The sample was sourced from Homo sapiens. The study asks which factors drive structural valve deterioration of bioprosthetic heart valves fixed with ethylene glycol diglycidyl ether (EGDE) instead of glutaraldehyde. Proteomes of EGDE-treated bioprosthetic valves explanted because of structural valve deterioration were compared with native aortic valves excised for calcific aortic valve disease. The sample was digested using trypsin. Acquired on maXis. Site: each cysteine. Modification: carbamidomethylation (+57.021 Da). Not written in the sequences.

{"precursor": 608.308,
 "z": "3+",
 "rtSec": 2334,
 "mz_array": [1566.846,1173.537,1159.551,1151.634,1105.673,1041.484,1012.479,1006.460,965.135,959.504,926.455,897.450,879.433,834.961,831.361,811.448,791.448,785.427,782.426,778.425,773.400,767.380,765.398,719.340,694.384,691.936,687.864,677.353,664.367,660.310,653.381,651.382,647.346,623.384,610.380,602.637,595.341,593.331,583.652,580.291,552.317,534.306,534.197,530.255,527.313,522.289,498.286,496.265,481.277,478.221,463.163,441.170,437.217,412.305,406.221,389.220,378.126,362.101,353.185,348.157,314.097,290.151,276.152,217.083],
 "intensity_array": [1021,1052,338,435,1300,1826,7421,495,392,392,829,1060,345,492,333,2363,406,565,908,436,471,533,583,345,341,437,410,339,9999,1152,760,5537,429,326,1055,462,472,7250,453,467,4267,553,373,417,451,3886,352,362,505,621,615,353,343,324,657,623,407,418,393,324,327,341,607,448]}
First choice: (-18.01)-EQLKAVMDDFAAFVEK (prob. 70%)
Assigned peaks:
| m/z | ion |
|---|---|
| 276.152 | y2 |
| 290.151 | int(FAA) |
| 353.185 | b3 |
| 362.101 | int(MDD) |
| 389.220 | int(AAFV) |
| 406.221 | y7++ |
| 437.217 | int(FAAF) |
| 481.277 | b4 |
| 522.289 | y4 |
| 534.306 | b5-H2O |
| 552.317 | b5 |
| 593.331 | y5 |
| 602.637 | precursor-NH3+++ |
| 623.384 | a6 |
| 647.346 | y6-NH3 |
| 651.382 | b6 |
| 664.367 | y6 |
| 765.398 | b7-NH3 |
| 782.426 | b7 |
| 811.448 | y7 |
| 879.433 | b8-H2O |
| 897.450 | b8 |
| 926.455 | y8 |
| 1012.479 | b9 |
| 1041.484 | y9 |
| 1159.551 | b10 |